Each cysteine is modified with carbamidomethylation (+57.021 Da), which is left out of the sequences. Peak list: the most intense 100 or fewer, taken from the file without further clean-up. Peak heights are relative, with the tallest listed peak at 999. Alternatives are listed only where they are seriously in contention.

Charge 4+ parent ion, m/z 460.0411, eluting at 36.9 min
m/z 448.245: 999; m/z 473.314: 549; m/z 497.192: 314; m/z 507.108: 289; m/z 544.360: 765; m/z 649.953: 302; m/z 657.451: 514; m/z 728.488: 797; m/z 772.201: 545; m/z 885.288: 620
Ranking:
  LQGGKVQATLLALAGLKR, probability 0.60
Precursor neutral mass: 1836.135 Da
Matched peaks: {"473.314": "y4", "544.360": "y5", "657.451": "y6", "728.488": "y7"}

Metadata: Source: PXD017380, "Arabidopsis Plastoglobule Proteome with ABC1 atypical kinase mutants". Source organism: Arabidopsis thaliana. Conditions of this sample: strain: Col-0; time: 2.5 weeks growth; medium: soil, 16 hour photoperiod. Digest: trypsin. Tandem mass spectra were obtained on Q Exactive.